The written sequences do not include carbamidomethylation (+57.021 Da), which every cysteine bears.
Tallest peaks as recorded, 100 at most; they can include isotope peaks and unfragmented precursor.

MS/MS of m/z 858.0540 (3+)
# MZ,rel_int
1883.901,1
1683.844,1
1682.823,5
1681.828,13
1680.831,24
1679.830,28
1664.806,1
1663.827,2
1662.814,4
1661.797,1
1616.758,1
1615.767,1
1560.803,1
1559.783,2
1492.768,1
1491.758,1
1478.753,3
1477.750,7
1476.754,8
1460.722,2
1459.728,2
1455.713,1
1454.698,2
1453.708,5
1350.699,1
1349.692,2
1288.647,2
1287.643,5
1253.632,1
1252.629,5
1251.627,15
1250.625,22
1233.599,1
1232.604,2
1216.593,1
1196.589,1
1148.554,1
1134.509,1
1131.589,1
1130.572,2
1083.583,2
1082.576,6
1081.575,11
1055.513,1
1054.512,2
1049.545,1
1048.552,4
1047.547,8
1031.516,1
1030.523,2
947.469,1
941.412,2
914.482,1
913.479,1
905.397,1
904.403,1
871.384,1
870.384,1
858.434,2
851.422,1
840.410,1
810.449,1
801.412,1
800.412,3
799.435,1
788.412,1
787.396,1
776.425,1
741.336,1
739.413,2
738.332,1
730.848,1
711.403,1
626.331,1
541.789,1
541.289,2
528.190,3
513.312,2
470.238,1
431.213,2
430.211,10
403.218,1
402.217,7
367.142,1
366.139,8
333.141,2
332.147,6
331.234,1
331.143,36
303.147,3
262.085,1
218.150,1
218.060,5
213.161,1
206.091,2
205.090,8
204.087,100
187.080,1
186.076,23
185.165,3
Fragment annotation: 738.332 is y_6 | 1047.547 is y_9 | 218.060 is b_2 | 331.143 is b_3 | 430.211 is b_4 | 626.331 is b_6 | 739.413 is b_7 | 810.449 is b_8 | 1216.593 is b_11 | 1030.523 is y_9-17 | 303.147 is a_3 | 402.217 is a_4 | 186.076 is oxonium HexNAc-H2O | 204.087 is oxonium HexNAc | 366.139 is oxonium HexHexNAc | 528.190 is oxonium Hex2HexNAc | 840.410 is Y1^2 | 1476.754 is Y0 | 1679.830 is Y1 | 185.165 is int LV-28 | 213.161 is int LV | 187.080 is oxonium HexNAc-H2O+i | 205.090 is oxonium HexNAc+i | 206.091 is oxonium HexNAc+2i | 332.147 is b_3+i | 367.142 is oxonium HexHexNAc+i | 403.218 is a_4+i | 431.213 is b_4+i | 1048.552 is y_9+i | 1477.750 is Y0+i | 1478.753 is Y0+2i | 1680.831 is Y1+i | 1681.828 is Y1+2i | 1682.823 is Y1+3i
Peptide: CGLVPVLAENYN(HexNAc3Hex3)K
Estimated confidence: strong
Mods: an N-glycan of composition HexNAc3Hex3 on N12 | Calculated monoisotopic mass: 2571.1408 Da | Explained intensity: 69% | Cleavages seen: 7 of 12 | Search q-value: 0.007 | Precursor neutral mass: 2571.140 Da | Residues whose order the peaks leave open: C1-G2, P5-V6, E9-Y11, N12-K13

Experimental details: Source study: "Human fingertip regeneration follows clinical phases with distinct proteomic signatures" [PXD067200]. In terms of species, the sample is from Homo sapiens. Sample conditions: material: wound fluid; clinical group: fingertip amputation wound; treatment: silicone finger cap. For digestion, trypsin was used. Instrument: Q Exactive HF.